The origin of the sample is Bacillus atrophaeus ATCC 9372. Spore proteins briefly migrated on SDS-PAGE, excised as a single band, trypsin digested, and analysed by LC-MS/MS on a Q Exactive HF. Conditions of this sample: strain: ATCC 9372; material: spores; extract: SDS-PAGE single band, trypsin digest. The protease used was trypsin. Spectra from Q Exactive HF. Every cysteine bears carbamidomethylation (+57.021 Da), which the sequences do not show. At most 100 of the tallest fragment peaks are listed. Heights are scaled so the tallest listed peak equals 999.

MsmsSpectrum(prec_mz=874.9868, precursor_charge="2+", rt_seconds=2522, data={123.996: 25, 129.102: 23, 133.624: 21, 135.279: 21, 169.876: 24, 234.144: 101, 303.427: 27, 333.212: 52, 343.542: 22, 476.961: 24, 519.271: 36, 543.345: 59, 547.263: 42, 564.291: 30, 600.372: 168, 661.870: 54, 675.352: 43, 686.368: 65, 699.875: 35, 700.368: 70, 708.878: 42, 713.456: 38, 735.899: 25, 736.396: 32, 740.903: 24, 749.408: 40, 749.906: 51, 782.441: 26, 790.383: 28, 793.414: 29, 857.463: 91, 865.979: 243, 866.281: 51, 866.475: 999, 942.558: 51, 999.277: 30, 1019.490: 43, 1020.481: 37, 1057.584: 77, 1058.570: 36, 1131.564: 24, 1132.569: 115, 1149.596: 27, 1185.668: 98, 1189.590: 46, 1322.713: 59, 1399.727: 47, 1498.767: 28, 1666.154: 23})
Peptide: QGAGLHKDTQIGPLVSK [firm]
Mods: none | Elemental formula: C76H129N23O24 | Theoretical neutral mass: 1747.9581 Da | Precursor mass error: +0.6 ppm | Protein: Aldehyde dehydrogenase (BATR1942_08325, A0ABM5LXD2) | Residues: 329-345 | Organism: Bacillus atrophaeus
Fragment matches: 129.102 -> y(1)-H2O; 234.144 -> y(2); 333.212 -> y(3); 543.345 -> y(5); 547.263 -> b(6)-NH3; 564.291 -> b(6); 600.372 -> y(6); 661.870 -> y(12)^2; 675.352 -> b(7)-NH3; 699.875 -> b(14)-H2O^2; 700.368 -> b(14)-NH3^2; 708.878 -> b(14)^2; 713.456 -> y(7); 749.408 -> b(15)-H2O^2; 749.906 -> b(15)-NH3^2; 782.441 -> y(15)^2; 790.383 -> b(8)-NH3; 793.414 -> b(16)-NH3^2; 865.979 -> precursor-H2O^2; 866.475 -> precursor-NH3^2; 942.558 -> y(9); 1019.490 -> b(10)-NH3; 1057.584 -> y(10); 1132.569 -> b(11)-NH3; 1149.596 -> b(11); 1185.668 -> y(11); 1189.590 -> b(12)-NH3; 1399.727 -> b(14)-NH3